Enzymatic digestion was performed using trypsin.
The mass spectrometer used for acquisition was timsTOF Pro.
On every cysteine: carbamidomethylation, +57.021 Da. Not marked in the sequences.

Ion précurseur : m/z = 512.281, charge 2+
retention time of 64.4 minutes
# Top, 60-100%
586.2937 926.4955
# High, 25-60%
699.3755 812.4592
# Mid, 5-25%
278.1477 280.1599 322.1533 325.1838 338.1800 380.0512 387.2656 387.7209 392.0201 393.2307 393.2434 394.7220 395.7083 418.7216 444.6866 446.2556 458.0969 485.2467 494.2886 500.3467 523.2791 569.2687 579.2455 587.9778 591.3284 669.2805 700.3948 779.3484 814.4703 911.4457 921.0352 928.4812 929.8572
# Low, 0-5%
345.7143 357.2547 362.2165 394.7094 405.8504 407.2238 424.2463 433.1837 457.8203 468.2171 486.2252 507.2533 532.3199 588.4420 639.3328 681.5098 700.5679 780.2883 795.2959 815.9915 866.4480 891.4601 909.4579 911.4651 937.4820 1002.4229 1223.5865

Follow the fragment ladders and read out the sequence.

For precursor m/z 512.281 and charge 2+: neutral mass 1022.547 Da.

The y series is read from the C-terminus and starts from water plus a proton (19.018):
y2 338.1800: +319.1622 = maybe R + Y; order not shown
y3 485.2467: +147.0667 = F
y4 586.2937: +101.0470 = T
y5 699.3755: +113.0818 = L/I
y6 812.4592: +113.0837 = L/I
y7 926.4955: +114.0363 = N
Subtract the last y ion from the whole peptide (MH+): 97.06 = P

Partial sequence: PNLLTF(319.1622 Da). I and L are not distinguished.

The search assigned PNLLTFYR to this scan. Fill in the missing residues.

- YR: calculated 319.164, observed 319.1622
Calculated mass 1022.555 Da; observed 1022.547 Da.

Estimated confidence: confident
Fragment assignments: 325.1838 (b3), 338.1800 (y2), 468.2171 (y3-NH3), 485.2467 (y3), 569.2687 (y4-NH3), 586.2937 (y4), 699.3755 (y5), 812.4592 (y6), 926.4955 (y7)